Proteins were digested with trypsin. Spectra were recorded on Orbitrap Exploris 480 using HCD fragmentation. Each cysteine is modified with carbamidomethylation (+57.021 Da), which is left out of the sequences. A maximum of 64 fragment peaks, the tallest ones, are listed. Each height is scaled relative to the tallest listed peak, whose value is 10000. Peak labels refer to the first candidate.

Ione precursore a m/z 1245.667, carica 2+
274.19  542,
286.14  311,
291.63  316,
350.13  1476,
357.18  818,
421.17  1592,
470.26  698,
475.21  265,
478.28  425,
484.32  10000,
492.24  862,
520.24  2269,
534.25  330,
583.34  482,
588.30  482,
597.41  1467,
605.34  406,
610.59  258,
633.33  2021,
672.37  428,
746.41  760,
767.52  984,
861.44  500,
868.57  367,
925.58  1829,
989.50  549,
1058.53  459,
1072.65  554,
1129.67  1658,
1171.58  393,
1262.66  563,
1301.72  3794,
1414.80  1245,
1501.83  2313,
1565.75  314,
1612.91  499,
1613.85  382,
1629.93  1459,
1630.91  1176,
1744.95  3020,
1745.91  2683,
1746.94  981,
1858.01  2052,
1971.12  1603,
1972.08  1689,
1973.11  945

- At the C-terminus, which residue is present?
  R, arginine.

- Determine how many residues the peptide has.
  Residue count: 24.

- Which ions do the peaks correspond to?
  274.19: y2
484.32: y4
597.41: y5
767.52: y7
868.57: y8
925.58: y9
1072.65: y10
1129.67: y11
1301.72: y13
1414.80: y14
1501.83: y15
1744.95: y17
1858.01: y18
350.13: b3
421.17: b4
520.24: b5
633.33: b6
746.41: b7
861.44: b8
989.50: b9
1565.75: b15
1058.53: b10-H2O
1171.58: b11-H2O
492.24: a5
286.14: internal-DAV
357.18: internal-LDQ
470.26: internal-LLDQ

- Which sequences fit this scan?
  AYDAVLLDQSLGDGFGTGLIPLVR
Estimated confidence: very high, 99%